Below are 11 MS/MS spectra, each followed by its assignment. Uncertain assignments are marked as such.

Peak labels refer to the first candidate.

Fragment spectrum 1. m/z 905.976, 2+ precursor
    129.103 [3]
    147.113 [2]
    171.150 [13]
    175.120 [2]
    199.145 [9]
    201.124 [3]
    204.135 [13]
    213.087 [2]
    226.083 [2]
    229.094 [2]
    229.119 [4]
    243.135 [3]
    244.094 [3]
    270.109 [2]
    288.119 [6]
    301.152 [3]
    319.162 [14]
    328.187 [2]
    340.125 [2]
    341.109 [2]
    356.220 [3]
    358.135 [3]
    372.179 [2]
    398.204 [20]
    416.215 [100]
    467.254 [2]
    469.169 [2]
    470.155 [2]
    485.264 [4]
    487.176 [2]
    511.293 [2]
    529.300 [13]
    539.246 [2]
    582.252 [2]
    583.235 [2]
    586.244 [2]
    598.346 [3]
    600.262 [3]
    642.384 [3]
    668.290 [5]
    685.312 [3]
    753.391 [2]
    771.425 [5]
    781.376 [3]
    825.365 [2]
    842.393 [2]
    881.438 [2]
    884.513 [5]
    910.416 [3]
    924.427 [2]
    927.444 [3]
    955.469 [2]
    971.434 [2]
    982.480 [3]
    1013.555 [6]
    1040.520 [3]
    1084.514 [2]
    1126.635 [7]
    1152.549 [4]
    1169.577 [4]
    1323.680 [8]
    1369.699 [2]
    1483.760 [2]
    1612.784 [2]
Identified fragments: 147.113 y1, 204.135 y2, 319.162 y3, 416.215 y4, 529.300 y5, 642.384 y6, 771.425 y7, 884.513 y8, 1013.555 y9, 1126.635 y10, 1483.760 y13, 199.145 b2, 328.187 b3, 685.312 b6, 927.444 b8, 1040.520 b9, 1169.577 b10, 129.103 y1-H2O, 301.152 y3-H2O, 398.204 y4-H2O, 539.246 b5-NH3, 668.290 b6-NH3, 781.376 b7-NH3, 910.416 b8-NH3, 1152.549 b10-NH3, 171.150 a2, 201.124 int(VE-CO), 213.087 int(PN[+0.9840]), 226.083 int(EN-H2O), 229.094 int(NN), 229.119 int(VE), 243.135 int(EL), 244.094 int(EN), 270.109 int(PN[+0.9840]G), 340.125 int(ENN-H2O), 356.220 int(LEL), 358.135 int(ENN), 372.179 int(ELE), 485.264 int(ELEL), 487.176 int(ENNE)
Suggested sequence: VVENNELELEIIPN[+0.9840]GK
Confidence in the match: 0.99

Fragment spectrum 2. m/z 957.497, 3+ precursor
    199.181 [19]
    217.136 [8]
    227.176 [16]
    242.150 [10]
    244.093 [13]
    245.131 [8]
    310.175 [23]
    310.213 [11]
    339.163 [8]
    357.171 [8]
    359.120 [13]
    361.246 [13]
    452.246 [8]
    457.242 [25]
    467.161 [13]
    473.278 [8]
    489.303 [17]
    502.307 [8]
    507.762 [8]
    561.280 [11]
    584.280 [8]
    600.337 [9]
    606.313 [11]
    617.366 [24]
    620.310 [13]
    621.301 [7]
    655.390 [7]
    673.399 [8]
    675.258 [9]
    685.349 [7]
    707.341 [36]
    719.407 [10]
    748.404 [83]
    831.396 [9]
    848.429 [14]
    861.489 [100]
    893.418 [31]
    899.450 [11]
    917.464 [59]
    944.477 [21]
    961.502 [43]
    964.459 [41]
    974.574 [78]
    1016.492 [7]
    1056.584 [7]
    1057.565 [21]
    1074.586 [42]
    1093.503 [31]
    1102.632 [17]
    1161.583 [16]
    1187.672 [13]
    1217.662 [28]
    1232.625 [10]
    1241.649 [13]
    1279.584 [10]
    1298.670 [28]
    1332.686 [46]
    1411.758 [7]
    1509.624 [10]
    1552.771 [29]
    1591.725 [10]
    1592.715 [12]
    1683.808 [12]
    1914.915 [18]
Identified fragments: 361.246 y3, 489.303 y4, 617.366 y5, 748.404 y6, 861.489 y7, 974.574 y8, 1102.632 y9, 1217.662 y10, 1332.686 y11, 1552.771 y13, 1683.808 y14, 227.176 b2, 606.313 b5, 961.502 b8, 1074.586 b9, 1187.672 b10, 600.337 y5-NH3, 944.477 b8-NH3, 1056.584 b9-H2O, 1057.565 b9-NH3, 199.181 a2, 217.136 int(LM-CO), 242.150 int(LQ), 244.093 int(N[+0.9840]Q), 245.131 int(LM), 359.120 int(DN[+0.9840]Q), 457.242 int(TLQN), 467.161 int(MGYD)
Suggested sequence: LLYDTLQNILMGYDN[+0.9840]QIIMQQTLK
Confidence in the match: 0.98

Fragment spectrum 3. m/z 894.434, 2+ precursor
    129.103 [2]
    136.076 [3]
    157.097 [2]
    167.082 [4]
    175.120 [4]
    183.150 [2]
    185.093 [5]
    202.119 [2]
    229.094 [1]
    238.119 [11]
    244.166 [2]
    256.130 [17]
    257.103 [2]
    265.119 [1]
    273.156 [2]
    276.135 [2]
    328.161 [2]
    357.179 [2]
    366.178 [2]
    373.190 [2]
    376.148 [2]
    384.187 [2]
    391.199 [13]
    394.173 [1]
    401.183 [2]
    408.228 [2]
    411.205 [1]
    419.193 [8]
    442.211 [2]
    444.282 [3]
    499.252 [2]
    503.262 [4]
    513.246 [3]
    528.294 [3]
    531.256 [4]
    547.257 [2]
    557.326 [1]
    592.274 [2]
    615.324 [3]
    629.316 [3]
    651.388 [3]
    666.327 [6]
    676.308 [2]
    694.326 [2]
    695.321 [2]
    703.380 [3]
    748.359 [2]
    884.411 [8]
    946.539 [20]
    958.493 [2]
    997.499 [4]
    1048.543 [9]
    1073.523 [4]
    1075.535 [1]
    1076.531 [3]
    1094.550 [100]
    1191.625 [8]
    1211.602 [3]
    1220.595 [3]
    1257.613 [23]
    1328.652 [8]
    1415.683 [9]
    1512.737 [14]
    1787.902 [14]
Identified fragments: 175.120 y1, 884.411 y7, 997.499 y8, 499.252 y8^2, 1094.550 y9, 1257.613 y10, 629.316 y10^2, 1328.652 y11, 1415.683 y12, 1512.737 y13, 276.135 b3, 373.190 b4, 531.256 b6, 694.326 b7, 1220.595 b12, 1076.531 y9-H2O, 748.359 y13-NH3^2, 442.211 b5-H2O, 513.246 b6-H2O, 676.308 b7-H2O, 503.262 a6, 666.327 a7, 157.097 int(PS-CO), 167.082 int(PS-H2O), 185.093 int(PS), 238.119 int(PSA-H2O), 256.130 int(PSA), 265.119 int(YT), 419.193 int(PSAY), 136.076 imm(Y)
Suggested sequence: AGFPSAYPISTQT[+27.9949]YTR
Confidence in the match: 0.30
Alternatives: AGFPSAYPISTQTYT[+27.9949]R - 0.30; AGFPSAYPIS[+27.9949]TQTYTR - 0.15; AGFPSAYPIST[+27.9949]QTYTR - 0.10
These differ only in where the modification sits.

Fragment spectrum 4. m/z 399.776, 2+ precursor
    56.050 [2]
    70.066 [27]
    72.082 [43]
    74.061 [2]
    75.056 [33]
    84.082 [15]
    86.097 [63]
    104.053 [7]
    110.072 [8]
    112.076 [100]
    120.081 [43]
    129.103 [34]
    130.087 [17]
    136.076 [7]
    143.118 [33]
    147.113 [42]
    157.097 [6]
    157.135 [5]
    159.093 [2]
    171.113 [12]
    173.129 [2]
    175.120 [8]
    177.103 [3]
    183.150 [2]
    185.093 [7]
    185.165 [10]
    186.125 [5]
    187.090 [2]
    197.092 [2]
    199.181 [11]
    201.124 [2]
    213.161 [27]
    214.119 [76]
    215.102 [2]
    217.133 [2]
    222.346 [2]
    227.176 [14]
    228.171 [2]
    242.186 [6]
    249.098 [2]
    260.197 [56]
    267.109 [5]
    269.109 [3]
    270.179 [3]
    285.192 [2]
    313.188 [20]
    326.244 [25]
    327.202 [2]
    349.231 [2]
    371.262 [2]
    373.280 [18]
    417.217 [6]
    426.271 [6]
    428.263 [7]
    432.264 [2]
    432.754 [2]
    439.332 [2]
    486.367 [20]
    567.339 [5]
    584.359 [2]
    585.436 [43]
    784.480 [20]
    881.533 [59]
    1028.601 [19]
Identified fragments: 147.113 y1, 260.197 y2, 373.280 y3, 486.367 y4, 585.436 y5, 214.119 b2, 313.188 b3, 426.271 b4, 270.179 b5^2, 129.103 y1-H2O, 130.087 y1-NH3, 242.186 y2-H2O, 197.092 b2-NH3, 186.125 a2, 285.192 a3, 185.165 int(VL-CO), 199.181 int(LI-CO), 213.161 int(VL), 227.176 int(LI), 228.171 int(KV), 326.244 int(VLI), 439.332 int(VLIL), 72.082 imm(V), 84.082 imm(K-NH3), 86.097 imm(L/I)
Suggested sequence: [+27.9949]-GKVLILK
Confidence in the match: 0.55
Alternatives: GK[+27.9949]VLILK - 0.35
These differ only in where the modification sits.

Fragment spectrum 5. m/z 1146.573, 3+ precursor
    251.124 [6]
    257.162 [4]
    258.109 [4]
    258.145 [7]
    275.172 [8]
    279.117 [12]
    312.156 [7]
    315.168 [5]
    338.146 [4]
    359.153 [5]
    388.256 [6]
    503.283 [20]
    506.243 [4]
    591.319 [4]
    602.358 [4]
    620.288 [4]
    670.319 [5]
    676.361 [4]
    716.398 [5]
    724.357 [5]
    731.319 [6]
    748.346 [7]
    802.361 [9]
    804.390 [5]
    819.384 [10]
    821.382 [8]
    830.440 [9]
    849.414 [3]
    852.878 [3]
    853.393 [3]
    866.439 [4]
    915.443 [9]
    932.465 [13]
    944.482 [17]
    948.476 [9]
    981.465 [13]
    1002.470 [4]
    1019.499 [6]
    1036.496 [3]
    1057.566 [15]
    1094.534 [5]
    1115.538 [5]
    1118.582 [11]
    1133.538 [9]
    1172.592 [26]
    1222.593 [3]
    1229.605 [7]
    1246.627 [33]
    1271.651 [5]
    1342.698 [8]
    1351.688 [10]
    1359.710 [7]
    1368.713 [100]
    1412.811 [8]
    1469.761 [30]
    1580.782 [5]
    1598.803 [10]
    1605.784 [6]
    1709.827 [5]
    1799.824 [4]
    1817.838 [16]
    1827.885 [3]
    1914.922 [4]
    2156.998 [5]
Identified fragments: 275.172 y2, 388.256 y3, 503.283 y4, 716.398 y6, 830.440 y7, 944.482 y8, 1057.566 y9, 1172.592 y10, 1271.651 y11, 1368.713 y12, 1469.761 y13, 1598.803 y14, 279.117 b2, 506.243 b4, 620.288 b5, 748.346 b6, 819.384 b7, 932.465 b8, 1019.499 b9, 1133.538 b10, 1246.627 b11, 1359.710 b12, 257.162 y2-H2O, 258.145 y2-NH3, 1351.688 y12-NH3, 1580.782 y14-H2O, 1709.827 y15-NH3, 731.319 b6-NH3, 802.361 b7-NH3, 915.443 b8-NH3, 1002.470 b9-NH3, 1115.538 b10-H2O, 1229.605 b11-NH3, 251.124 a2, 258.109 int(QE), 312.156 int(PVD), 315.168 int(ISN)
Suggested sequence: FMVQNQAISNLLYSTQETPVDLNNNVDIQK selected as M+1
Confidence in the match: 0.98

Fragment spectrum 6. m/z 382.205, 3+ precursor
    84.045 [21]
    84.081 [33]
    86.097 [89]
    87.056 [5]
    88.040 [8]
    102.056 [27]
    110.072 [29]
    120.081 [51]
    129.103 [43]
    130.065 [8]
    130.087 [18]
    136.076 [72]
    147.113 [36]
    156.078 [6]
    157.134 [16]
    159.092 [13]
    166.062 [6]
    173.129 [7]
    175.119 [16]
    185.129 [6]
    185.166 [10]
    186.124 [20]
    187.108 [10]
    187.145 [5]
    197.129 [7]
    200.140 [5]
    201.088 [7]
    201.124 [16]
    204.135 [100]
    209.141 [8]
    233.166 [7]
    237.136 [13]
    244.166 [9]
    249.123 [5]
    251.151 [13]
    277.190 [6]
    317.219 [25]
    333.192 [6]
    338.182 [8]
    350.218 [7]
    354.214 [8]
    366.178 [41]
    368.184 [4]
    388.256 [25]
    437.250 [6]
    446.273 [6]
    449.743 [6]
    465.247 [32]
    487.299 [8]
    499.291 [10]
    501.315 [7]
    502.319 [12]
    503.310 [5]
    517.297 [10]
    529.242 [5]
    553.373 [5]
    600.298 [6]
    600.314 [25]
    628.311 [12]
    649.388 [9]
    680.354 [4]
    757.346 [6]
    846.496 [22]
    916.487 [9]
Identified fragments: 147.113 y1, 204.135 y2, 317.219 y3, 388.256 y4, 517.297 y5, 916.487 y8, 366.178 b3, 465.247 b4, 628.311 b5, 129.103 y1-H2O, 130.087 y1-NH3, 186.124 y2-H2O, 187.108 y2-NH3, 499.291 y5-H2O, 449.743 y8-H2O^2, 88.040 a1, 201.124 a2, 338.182 a3, 437.250 a4, 600.314 a5, 157.134 int(AI-CO), 185.129 int(AI), 201.088 int(EA), 209.141 int(HV-CO), 237.136 int(HV), 251.151 int(IH), 350.218 int(IHV), 529.242 int(HVYE), 84.045 imm(E-H2O), 84.081 imm(K-NH3), 86.097 imm(L/I), 102.056 imm(E), 110.072 imm(H), 136.076 imm(Y)
Suggested sequence: N[+0.9840]IHVYEAIGK
Confidence in the match: 0.95

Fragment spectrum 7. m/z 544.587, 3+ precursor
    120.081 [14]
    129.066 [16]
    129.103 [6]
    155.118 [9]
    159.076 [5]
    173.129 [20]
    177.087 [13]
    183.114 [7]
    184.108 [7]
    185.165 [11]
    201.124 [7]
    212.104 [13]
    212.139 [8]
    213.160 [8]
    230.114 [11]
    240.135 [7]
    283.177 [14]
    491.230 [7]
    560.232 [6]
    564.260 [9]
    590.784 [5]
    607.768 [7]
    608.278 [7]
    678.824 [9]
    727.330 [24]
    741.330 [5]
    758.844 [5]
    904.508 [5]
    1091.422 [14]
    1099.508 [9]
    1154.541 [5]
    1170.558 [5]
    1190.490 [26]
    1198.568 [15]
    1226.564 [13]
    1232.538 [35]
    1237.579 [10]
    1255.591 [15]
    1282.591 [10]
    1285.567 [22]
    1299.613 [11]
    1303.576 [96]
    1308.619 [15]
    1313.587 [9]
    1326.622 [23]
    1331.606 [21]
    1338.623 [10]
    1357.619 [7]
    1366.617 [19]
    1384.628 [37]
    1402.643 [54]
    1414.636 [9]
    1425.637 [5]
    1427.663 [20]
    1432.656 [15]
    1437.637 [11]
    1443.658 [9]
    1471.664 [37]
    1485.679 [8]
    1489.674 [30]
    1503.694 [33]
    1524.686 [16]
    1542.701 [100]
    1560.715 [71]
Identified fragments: 177.087 y2, 1091.422 y9, 1190.490 y10, 1303.576 y11, 1402.643 y12, 1503.694 y13, 1560.715 y14, 129.066 b2, 230.114 b3, 1198.568 b11, 1326.622 b12, 1542.701 b14, 159.076 y2-H2O, 1285.567 y11-H2O, 1384.628 y12-H2O, 1485.679 y13-H2O, 212.104 b3-H2O, 1308.619 b12-H2O, 1524.686 b14-H2O, 173.129 int(TV-CO), 183.114 int(TV-H2O), 185.165 int(VL-CO), 201.124 int(TV), 213.160 int(VL), 120.081 imm(F)
Suggested sequence: AGTVLVLFEETQESA + a calcium ion in place of two protons (+37.947 Da) (site open)
Confidence in the match: 0.90

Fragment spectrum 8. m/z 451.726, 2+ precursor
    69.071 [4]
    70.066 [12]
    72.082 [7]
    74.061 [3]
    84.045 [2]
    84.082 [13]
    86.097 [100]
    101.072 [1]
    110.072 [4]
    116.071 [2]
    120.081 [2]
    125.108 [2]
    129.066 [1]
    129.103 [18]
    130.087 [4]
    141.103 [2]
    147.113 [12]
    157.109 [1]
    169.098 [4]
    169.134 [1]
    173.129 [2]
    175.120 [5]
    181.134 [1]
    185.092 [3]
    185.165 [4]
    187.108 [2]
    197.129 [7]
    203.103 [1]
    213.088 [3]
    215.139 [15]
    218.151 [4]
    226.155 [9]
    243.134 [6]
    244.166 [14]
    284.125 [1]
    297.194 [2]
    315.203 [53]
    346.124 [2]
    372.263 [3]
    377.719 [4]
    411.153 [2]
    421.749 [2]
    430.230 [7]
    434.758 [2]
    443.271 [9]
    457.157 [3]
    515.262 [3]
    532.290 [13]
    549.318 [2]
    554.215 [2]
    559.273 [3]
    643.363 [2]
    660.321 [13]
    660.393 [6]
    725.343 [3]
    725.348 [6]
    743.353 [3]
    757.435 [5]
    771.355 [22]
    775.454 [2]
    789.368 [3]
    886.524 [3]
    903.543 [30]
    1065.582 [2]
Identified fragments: 147.113 y1, 218.151 y2, 315.203 y3, 430.230 y4, 559.273 y5, 660.321 y6, 789.368 y7, 243.134 b2, 129.103 y1-H2O, 130.087 y1-NH3, 297.194 y3-H2O, 771.355 y7-H2O, 215.139 a2, 141.103 int(PA-CO), 169.098 int(PA), 185.092 int(DP-CO), 213.088 int(DP), 284.125 int(DPA), 346.124 int(TED), 70.066 imm(P), 74.061 imm(T), 84.045 imm(E-H2O), 84.082 imm(K-NH3), 86.097 imm(L/I)
Suggested sequence: IT[+27.9949]TEDPAK
Confidence in the match: 0.60
Alternatives: [+27.9949]-ITTEDPAK - 0.25
These differ only in where the modification sits.

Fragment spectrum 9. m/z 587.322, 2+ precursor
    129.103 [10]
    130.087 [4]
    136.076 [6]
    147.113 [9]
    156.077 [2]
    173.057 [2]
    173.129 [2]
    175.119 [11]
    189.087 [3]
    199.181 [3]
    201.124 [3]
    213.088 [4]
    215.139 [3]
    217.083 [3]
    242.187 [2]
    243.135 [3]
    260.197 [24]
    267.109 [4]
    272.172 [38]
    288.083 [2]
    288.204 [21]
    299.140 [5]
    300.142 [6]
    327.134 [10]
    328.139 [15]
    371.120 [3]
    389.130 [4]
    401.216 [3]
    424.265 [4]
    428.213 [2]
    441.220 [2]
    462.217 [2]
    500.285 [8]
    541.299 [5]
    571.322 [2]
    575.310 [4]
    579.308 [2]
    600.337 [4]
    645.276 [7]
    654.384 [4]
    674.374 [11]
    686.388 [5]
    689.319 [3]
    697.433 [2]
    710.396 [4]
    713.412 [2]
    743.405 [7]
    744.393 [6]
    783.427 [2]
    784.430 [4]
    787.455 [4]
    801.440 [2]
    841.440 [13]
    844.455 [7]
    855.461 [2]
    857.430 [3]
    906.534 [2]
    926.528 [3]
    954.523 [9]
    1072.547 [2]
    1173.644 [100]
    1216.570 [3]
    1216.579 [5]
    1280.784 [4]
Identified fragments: no ion series assigned
Suggested sequence: none found

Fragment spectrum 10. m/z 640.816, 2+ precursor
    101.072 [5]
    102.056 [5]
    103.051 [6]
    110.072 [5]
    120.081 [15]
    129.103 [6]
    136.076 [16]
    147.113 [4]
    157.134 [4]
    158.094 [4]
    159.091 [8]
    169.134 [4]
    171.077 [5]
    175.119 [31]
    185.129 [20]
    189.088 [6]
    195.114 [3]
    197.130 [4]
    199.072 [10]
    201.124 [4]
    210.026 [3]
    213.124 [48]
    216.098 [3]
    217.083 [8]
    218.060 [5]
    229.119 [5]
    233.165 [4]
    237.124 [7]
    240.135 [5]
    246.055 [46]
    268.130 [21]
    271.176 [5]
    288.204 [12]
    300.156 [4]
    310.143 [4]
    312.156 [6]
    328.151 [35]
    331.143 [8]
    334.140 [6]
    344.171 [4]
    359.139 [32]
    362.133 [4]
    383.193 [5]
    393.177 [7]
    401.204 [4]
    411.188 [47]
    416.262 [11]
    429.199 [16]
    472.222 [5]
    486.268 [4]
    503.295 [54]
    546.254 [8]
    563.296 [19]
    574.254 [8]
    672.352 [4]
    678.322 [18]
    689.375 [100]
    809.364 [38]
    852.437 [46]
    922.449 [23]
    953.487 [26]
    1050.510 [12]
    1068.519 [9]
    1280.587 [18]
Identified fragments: 175.119 y1, 288.204 y2, 416.262 y3, 503.295 y4, 689.375 y5, 852.437 y6, 953.487 y7, 1068.519 y8, 213.124 b2, 328.151 b3, 429.199 b4, 158.094 y1-NH3, 271.176 y2-NH3, 486.268 y4-NH3, 672.352 y5-NH3, 1050.510 y8-H2O, 195.114 b2-H2O, 310.143 b3-H2O, 411.188 b4-H2O, 574.254 b5-H2O, 185.129 a2, 300.156 a3, 401.204 a4, 189.088 int(DT-CO), 199.072 int(DT-H2O), 201.124 int(LD-CO), 216.098 int(SQ), 217.083 int(DT), 229.119 int(LD), 101.072 imm(Q), 136.076 imm(Y), 159.091 imm(W)
Suggested sequence: [+27.9949]-ALDTYWSQLR
Confidence in the match: 0.85

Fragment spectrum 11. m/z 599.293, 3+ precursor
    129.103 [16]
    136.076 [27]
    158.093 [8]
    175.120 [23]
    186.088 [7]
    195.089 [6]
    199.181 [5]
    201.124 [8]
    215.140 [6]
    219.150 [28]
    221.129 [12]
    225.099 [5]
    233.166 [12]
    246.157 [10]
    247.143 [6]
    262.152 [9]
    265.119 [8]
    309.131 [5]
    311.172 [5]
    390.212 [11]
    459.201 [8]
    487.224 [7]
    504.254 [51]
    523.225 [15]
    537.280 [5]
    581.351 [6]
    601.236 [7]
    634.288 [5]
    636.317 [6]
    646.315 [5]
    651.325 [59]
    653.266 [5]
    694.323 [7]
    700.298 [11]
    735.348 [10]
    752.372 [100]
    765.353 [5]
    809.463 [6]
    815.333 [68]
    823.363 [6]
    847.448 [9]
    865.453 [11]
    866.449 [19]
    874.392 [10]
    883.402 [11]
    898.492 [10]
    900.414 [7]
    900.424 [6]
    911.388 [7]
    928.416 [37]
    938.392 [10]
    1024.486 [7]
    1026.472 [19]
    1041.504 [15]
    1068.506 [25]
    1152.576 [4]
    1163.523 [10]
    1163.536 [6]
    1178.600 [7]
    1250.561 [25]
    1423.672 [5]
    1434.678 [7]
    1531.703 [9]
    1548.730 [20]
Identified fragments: 175.120 y1, 262.152 y2, 537.280 y4, 390.212 y6^2, 866.449 y7, 1026.472 y8, 1163.523 y9, 1250.561 y10, 1434.678 y12, 1548.730 y13, 247.143 b2, 158.093 y1-NH3, 1531.703 y13-NH3, 752.372 b7-NH3, 219.150 a2
Suggested sequence: FVNAISHC[+57.0215]SLEQFSR selected as M+1
Confidence in the match: 0.98

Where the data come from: Species sampled: Sordaria macrospora. Digestion: trypsin. The spectra were recorded on Q Exactive HF. Fragment peaks have been charge-reduced to 1+ wherever their charge could be determined.